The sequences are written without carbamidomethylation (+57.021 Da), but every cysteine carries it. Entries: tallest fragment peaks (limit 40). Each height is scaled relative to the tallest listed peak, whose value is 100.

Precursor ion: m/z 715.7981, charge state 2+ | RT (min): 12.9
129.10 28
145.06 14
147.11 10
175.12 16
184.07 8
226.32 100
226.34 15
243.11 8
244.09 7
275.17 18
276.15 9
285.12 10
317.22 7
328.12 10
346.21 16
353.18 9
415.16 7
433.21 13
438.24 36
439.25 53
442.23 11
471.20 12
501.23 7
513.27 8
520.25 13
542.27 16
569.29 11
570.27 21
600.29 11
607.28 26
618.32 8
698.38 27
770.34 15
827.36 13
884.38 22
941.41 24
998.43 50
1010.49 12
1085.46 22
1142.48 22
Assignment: GSGSGSGGGGYSSGGGSR
Reliability: near certain
Next best: none found
Modified residues: none
Molecular formula: C53H83N21O26
Theoretical neutral mass: 1429.5818 Da
Mass error: -0.1 ppm
Precursor neutral mass: 1429.582 Da
Order taken from the database: G1-S2, G3-S4, G14-S17
Explained peaks:
145.06 → b2
175.12 → y1
184.07 → b3-H2O
328.12 → b5-H2O
415.16 → b6-H2O
433.21 → y5
471.20 → y11^2
520.25 → y6
607.28 → y7
770.34 → y8
827.36 → y9
884.38 → y10
941.41 → y11
998.43 → y12
1085.46 → y13
1142.48 → y14

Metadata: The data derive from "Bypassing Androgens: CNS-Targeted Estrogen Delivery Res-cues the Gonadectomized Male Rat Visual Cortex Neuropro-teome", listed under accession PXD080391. The origin of the sample is Rattus norvegicus. The sample: strain: Brown Norway; material: visual cortex. Protein digestion was performed with trypsin. MS instrument: Orbitrap Exploris 480.